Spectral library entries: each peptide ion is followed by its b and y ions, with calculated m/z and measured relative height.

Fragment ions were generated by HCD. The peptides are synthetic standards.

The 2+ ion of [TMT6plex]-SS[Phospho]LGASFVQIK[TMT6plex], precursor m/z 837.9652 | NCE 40
[317.202, 37] (b1+)
[376.276, 100] (y1+)
[484.201, 6] (b2+)
[489.360, 47] (y2+)
[597.285, 2] (b3+)
[617.418, 43] (y3+)
[654.306, 7] (b4+)
[716.487, 18] (y4+)
[725.343, 5] (b5+)
[863.555, 10] (y5+)
[950.587, 14] (y6+)
[1021.624, 4] (y7+)
[1078.646, 15] (y8+)
[1186.571, 2] (b9+)
[1191.730, 8] (y9+)

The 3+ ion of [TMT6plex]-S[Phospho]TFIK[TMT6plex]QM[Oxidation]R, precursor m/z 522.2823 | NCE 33
[175.119, 100] (y1+)
[322.154, 5] (y2+)
[397.169, 67] (b1+)
[404.239, 45] (y4++)
[450.213, 12] (y3+)
[460.781, 47] (y5++)
[534.315, 26] (y6++)
[558.317, 91] (b5++)
[584.839, 75] (y7++)
[622.346, 70] (b6++)
[645.285, 36] (b3+)
[695.864, 25] (b7++)
[758.369, 15] (b4+)

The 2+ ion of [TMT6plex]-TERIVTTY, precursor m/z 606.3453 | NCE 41
[182.081, 100] (y1+)
[283.129, 54] (y2+)
[331.218, 35] (b1+)
[365.226, 23] (b4++)
[414.761, 15] (b5++)
[460.260, 69] (b2+)
[465.285, 12] (b6++)
[515.808, 15] (b7++)
[616.362, 23] (b3+)
[729.446, 15] (b4+)
[752.430, 35] (y6+)
[881.473, 19] (y7+)

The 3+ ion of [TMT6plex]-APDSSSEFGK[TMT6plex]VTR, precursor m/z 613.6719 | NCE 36
[175.119, 24] (y1+)
[276.167, 3] (y2+)
[301.207, 44] (b1+)
[366.750, 2] (y4++)
[375.235, 3] (y3+)
[395.261, 3] (y5++)
[468.795, 32] (y6++)
[513.287, 33] (b3+)
[533.316, 3] (y7++)
[576.832, 4] (y8++)
[600.319, 7] (b4+)
[620.348, 2] (y9++)
[663.864, 70] (y10++)
[687.351, 6] (b5+)
[721.378, 4] (y11++)
[732.493, 1] (y4+)
[732.890, 14] (b10++)
[769.904, 100] (y12++)
[774.383, 6] (b6+)
[782.425, 10] (b11++)
[789.514, 4] (y5+)
[832.948, 17] (b12++)
[903.426, 20] (b7+)
[936.583, 6] (y6+)
[1050.494, 2] (b8+)
[1065.625, 2] (y7+)
[1152.657, 3] (y8+)
[1239.689, 2] (y9+)
[1326.721, 3] (y10+)
[1441.748, 2] (y11+)
[1538.801, 2] (y12+)

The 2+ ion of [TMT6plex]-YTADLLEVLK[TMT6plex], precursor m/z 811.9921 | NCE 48
[376.276, 33] (y1+)
[393.234, 37] (b1+)
[489.360, 17] (y2+)
[494.281, 19] (b2+)
[565.318, 11] (b3+)
[588.428, 8] (y3+)
[680.345, 100] (b4+)
[717.471, 6] (y4+)
[793.429, 29] (b5+)
[830.555, 4] (y5+)
[906.513, 14] (b6+)
[943.639, 3] (y6+)
[1035.556, 11] (b7+)
[1134.624, 2] (b8+)

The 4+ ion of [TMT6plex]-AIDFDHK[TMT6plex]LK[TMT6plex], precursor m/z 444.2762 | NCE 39
[301.207, 28] (b1+)
[328.564, 22] (y4+++)
[366.906, 5] (y5+++)
[376.276, 44] (y1+)
[414.291, 25] (b2+)
[415.929, 8] (y6+++)
[423.812, 93] (y3++)
[429.248, 8] (b7+++)
[454.271, 2] (y7+++)
[464.740, 12] (b6++)
[466.943, 1] (b8+++)
[489.360, 68] (y2+)
[491.966, 2] (y8+++)
[492.342, 51] (y4++)
[529.318, 100] (b3+)
[549.855, 17] (y5++)
[623.390, 6] (y6++)
[643.369, 1] (b7++)
[676.387, 11] (b4+)
[680.903, 5] (y7++)
[737.445, 1] (y8++)
[791.414, 48] (b5+)

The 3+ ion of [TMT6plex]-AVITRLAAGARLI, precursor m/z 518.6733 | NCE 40
[132.102, 23] (y1+)
[245.186, 14] (y2+)
[301.207, 30] (b1+)
[385.758, 67] (b5++)
[400.276, 84] (b2+)
[401.287, 16] (y3+)
[442.300, 6] (b6++)
[472.324, 6] (y4+)
[477.819, 19] (b7++)
[513.360, 100] (b3+)
[521.330, 11] (y10++)
[529.346, 45] (y5+)
[541.848, 52] (b9++)
[577.366, 56] (b10++)
[577.872, 45] (y11++)
[600.383, 75] (y6+)
[614.407, 22] (b4+)
[627.406, 19] (y12++)
[671.420, 97] (y7+)
[784.504, 62] (y8+)

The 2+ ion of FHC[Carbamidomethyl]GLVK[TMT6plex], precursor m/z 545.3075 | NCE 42
[285.135, 100] (b2+)
[376.276, 53] (y1+)
[403.244, 1] (y5++)
[445.165, 13] (b3+)
[471.773, 6] (y6++)
[475.344, 31] (y2+)
[502.187, 2] (b4+)
[588.428, 8] (y3+)
[615.271, 2] (b5+)
[645.450, 38] (y4+)
[714.339, 3] (b6+)
[805.480, 44] (y5+)

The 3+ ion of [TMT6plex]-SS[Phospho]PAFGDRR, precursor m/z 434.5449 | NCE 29
[166.114, 44] (y2++)
[175.119, 10] (y1+)
[252.138, 6] (y4++)
[317.202, 2] (b1+)
[325.672, 11] (y5++)
[331.220, 5] (y2+)
[361.191, 2] (y6++)
[409.717, 100] (y7++)
[484.201, 13] (b2+)
[503.268, 3] (y4+)
[650.337, 3] (y5+)
[652.290, 7] (b4+)
[971.407, 3] (b7+)

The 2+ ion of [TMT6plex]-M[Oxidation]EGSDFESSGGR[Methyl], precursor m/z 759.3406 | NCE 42
[189.135, 64] (y1+)
[246.156, 9] (y2+)
[303.178, 21] (y3+)
[377.206, 9] (b1+)
[390.210, 22] (y4+)
[477.242, 69] (y5+)
[506.248, 4] (b2+)
[606.284, 11] (y6+)
[650.302, 2] (b4+)
[753.353, 100] (y7+)
[765.329, 16] (b5+)
[868.380, 16] (y8+)
[912.397, 4] (b6+)
[955.412, 8] (y9+)
[1012.433, 40] (y10+)
[1041.440, 2] (b7+)
[1141.476, 25] (y11+)